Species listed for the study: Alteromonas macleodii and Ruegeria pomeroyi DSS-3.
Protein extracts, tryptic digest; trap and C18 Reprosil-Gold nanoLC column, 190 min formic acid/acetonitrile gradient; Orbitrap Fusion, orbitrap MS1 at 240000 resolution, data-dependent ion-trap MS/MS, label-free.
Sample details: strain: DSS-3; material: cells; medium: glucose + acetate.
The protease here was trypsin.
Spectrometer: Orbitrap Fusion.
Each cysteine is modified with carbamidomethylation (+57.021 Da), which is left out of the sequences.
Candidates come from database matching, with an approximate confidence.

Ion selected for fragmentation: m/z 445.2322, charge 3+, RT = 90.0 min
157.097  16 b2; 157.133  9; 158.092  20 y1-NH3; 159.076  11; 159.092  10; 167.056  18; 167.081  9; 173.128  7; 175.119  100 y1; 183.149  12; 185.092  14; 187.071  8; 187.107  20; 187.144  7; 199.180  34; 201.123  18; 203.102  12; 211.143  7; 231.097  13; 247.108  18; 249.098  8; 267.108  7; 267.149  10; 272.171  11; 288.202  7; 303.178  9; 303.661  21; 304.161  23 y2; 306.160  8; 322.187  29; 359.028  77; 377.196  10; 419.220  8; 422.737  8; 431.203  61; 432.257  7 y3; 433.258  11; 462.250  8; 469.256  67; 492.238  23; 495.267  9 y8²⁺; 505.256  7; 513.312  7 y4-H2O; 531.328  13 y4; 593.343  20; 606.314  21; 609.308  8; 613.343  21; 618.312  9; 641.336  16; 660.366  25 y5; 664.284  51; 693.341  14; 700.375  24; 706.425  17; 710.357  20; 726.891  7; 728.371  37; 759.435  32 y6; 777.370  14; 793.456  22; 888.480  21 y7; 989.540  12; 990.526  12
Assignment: VGGMTEVEVKER (secure)
Mods: none
Elemental formula: C55H96N16O20S
Protein: Chaperonin GroEL (groEL, Q5LV15)
Position in protein: 381-392
Observed mass: 1332.675 Da